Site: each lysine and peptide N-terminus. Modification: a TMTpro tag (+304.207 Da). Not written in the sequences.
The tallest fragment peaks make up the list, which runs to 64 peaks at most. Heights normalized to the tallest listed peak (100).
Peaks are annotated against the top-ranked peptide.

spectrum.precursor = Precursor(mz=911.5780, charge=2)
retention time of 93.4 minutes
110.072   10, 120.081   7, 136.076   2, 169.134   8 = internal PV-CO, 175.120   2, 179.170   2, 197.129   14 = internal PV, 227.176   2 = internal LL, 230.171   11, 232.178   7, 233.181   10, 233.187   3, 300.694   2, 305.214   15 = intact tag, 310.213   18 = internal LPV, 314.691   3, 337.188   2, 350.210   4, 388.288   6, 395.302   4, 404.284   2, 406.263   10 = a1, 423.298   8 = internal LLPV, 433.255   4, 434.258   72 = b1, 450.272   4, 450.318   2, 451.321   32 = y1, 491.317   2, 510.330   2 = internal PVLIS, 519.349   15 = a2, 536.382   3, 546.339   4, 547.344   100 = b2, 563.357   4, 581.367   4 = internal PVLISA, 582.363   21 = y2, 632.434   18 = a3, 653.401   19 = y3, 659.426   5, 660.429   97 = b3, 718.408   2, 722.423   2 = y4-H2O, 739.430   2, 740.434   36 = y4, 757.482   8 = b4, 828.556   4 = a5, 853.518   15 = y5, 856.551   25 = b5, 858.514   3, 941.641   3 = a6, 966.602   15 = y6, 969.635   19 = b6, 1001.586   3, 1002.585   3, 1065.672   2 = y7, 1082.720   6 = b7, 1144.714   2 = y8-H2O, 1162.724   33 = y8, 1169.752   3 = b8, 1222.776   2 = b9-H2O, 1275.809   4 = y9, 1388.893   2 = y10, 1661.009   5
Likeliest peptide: ELLPVLISAMK
Certainty: confident
Chemical formula: C72[13C]14H150N14[15N]4O21S; Precursor error: +6.6 ppm; Intensity explained: 84%; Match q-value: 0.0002; From protein: Vinculin (Vcl, Q64727); Location: 200-210; Organism: Mus musculus; Residues whose order the peaks leave open: none

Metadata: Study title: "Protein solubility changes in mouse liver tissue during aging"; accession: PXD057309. Species of origin: Mus musculus. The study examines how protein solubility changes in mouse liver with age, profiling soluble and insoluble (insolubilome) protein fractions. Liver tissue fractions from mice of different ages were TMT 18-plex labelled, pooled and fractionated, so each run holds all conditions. Sample details: run type: fraction series; material: liver; fraction: 22. Proteins were cut into peptides with trypsin. Fragmentation was carried out by HCD, with Orbitrap Exploris 480 as the instrument.